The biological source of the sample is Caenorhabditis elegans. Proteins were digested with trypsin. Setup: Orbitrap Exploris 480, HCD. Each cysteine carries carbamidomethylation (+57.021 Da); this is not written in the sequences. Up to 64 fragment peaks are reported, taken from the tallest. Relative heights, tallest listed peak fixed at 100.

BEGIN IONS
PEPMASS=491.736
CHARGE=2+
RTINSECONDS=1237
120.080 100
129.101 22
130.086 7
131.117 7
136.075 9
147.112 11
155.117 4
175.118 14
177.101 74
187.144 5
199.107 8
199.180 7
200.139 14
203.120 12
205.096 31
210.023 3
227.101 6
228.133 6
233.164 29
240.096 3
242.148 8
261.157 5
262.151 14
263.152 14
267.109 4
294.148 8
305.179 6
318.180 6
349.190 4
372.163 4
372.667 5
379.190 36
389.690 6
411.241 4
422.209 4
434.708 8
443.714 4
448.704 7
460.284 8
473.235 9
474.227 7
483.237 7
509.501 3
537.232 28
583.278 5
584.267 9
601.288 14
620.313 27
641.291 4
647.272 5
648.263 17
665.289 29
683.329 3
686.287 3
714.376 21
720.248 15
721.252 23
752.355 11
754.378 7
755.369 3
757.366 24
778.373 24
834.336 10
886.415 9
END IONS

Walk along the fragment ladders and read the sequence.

The precursor ion (m/z 491.736, charge 2+) has a neutral mass of 981.457 Da.

y ladder as read from the C-terminus, with water plus a proton (19.018) as the base:
y1 147.112: +128.094 = K
y2 294.148: +147.036 = M(+15.99)
y3 422.209: +128.061 = Q
y4 537.232: +115.023 = D
y5 665.289: +128.057 = Q
y6 778.373: +113.084 = L/I
Step from the final y ion to the whole peptide (MH+): 204.09 = a gap that may be F + G (this step gives no order)

Reading from the N-terminal end, the b series starts at a proton (1.007):
b2 205.096: +204.089 = a gap that may be F + G (this step gives no order)
b3 318.180: +113.084 = L/I

So far the sequence reads <gap 204.089>LQDQM[+15.9949]K, with masses in place of the unread parts. Any L could be I.

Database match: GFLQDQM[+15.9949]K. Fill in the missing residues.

204.089 = GF (calculated 204.090)
Peptide mass: 981.459 Da (calculated).

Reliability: high
Explained peaks:
- 120.080: immonium F
- 129.101: y1-H2O
- 130.086: y1-NH3
- 147.112: y1
- 177.101: a2
- 205.096: b2
- 233.164: int(FL-CO)
- 242.148: int(LQ)
- 261.157: int(FL)
- 294.148: y2
- 318.180: b3
- 389.690: y6^2
- 422.209: y3
- 473.235: y4-CH4SO
- 537.232: y4
- 601.288: y5-CH4SO
- 648.263: y5-NH3
- 665.289: y5
- 714.376: y6-CH4SO
- 778.373: y6